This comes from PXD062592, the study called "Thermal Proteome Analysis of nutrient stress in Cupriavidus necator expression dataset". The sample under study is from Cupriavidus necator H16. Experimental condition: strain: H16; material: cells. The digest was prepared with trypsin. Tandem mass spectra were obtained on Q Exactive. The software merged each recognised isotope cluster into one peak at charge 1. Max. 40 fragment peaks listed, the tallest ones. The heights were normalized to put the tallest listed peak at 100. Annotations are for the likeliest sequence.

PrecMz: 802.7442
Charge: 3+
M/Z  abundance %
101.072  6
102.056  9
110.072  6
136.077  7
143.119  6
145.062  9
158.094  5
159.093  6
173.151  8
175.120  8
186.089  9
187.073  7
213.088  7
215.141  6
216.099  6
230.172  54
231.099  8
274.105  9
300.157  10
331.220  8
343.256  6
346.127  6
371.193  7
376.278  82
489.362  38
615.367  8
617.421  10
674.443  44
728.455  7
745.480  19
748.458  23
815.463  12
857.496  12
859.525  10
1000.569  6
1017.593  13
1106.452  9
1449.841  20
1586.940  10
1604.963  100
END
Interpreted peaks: y1 (376.278), cleaved tag (230.172), y4 (674.443), y2 (489.362), y5 (745.480), y8 (1017.593), int IAD (300.157), y3 (617.421), y6 (859.525), immonium E (102.056), b3 (274.105), b2 (145.062), int NA (186.089), b11 (1106.452), int ET (231.099), y5-17 (728.455), int GE (187.073), int ADIA (371.193), int ET-18 (213.088), int TI (215.141), y8-17 (1000.569), immonium Q (101.072), int TED (346.127), int TN (216.099), int NA-28 (158.094)
Best match: SGETEDSTIADIAVGTNAGQIK(tmt) (fairly confident)
Elemental formula: C97[13C]4H169N26[15N]O40
Calculated mass: 2405.2125 Da
Intensity explained: 62%
Bond coverage: 10 of 21
Source protein: Enolase (eno, Q0KCE2)
Location: 369-390
Taxon: Cupriavidus necator
Order taken from the database: S1-G2, T4-D11, I12-V14, G15-T16